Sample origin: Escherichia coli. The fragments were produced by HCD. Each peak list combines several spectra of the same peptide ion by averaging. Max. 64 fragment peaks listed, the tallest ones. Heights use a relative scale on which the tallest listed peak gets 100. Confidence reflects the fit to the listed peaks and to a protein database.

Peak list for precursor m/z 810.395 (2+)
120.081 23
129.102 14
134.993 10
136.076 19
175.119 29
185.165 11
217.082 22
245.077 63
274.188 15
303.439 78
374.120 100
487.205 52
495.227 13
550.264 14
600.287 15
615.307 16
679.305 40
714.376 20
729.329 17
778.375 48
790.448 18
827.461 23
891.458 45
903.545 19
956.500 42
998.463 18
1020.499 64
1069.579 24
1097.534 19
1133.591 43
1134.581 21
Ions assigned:
175.119 → y1
217.082 → a2
245.077 → b2
274.188 → y2
374.120 → b3
487.205 → b4
550.264 → y4
600.287 → b5
615.307 → y5-CH4SO
679.305 → y5
714.376 → y6-CH4SO
729.329 → b6
778.375 → y6
827.461 → y7-CH4SO
891.458 → y7
956.500 → y8-CH4SO
1020.499 → y8
1069.579 → y9-CH4SO
1133.591 → y9
1134.581 → y9 iso1
Peptide matches:
1. DEELLELVEM[Oxidation]EVR - 0.99
Chemical formula: C68H114N16O27S
Bonds covered: 10 of 12